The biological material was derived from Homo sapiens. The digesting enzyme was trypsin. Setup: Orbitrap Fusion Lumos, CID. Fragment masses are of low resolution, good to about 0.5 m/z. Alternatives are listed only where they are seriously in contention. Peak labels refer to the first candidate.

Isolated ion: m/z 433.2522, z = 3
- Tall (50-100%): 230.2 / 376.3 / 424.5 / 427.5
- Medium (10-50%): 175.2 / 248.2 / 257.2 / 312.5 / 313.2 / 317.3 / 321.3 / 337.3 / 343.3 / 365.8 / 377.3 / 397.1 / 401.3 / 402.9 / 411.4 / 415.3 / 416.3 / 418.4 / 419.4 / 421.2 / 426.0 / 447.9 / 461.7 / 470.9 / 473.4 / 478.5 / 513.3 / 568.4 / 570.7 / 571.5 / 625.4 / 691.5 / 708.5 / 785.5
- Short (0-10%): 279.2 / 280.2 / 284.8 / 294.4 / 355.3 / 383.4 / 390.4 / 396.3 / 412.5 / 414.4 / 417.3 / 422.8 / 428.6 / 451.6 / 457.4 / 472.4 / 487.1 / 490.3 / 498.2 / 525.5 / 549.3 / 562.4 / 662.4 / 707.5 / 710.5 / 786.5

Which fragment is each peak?
376.3: y1
513.3: y2
257.2: y2(2+)
365.8: y4(2+)
478.5: y6(2+)
343.3: b1
568.4: b3
625.4: b4
313.2: b4(2+)
785.5: b5
461.7: b6(2+)
427.5: p-18(3+)
377.3: y1 M+1
786.5: b5 M+1

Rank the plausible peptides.
[+229.1629]-IPQGC[+57.0215]HK[+229.1629] 0.98

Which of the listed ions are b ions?
b1, b3, b4, b5 and b6.